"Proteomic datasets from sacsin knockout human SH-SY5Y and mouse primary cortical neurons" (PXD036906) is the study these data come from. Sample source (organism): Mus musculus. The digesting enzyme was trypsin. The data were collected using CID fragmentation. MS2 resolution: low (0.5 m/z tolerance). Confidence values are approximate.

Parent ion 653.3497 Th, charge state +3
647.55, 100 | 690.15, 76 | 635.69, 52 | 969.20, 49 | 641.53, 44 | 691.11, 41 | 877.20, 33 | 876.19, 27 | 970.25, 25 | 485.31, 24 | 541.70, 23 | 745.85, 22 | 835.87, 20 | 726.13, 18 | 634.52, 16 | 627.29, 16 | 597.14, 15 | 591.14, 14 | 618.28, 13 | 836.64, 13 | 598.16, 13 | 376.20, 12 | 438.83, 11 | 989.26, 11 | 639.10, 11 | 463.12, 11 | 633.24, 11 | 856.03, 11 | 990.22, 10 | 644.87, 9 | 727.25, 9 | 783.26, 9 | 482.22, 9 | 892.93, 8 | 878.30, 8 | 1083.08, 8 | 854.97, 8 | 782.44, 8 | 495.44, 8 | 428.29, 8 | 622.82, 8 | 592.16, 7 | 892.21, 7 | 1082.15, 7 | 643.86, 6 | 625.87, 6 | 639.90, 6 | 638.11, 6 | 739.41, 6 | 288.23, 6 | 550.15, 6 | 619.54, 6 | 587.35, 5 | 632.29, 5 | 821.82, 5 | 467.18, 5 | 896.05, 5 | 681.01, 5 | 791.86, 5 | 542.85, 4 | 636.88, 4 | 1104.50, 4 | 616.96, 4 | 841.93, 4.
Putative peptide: [+229.1629]-TFLVWINEEDH[+57.0215]LR [90%]
PTMs: a TMT 6/10/11-plex tag on the N-terminus and carbamidomethylation on H11 | Formula: C87[13C]4H137N22[15N]O25 | Calculated mass: 1957.0261 Da | Protein match: Creatine kinase B-type (Ckb, Q04447) | Position in protein: 224-236
Fragment matches: 482.22 (y3), 485.31 (y7 2+), 541.70 (y8 2+), 591.14 (b3), 592.16 (b3 13C), 597.14 (y4), 634.52 (y9 2+), 690.15 (b4), 691.11 (b4 13C), 726.13 (y5), 727.25 (y5 13C), 835.87 (b11 2+), 876.19 (b5), 892.21 (b12 2+), 969.20 (y7), 970.25 (y7 13C), 989.26 (b6)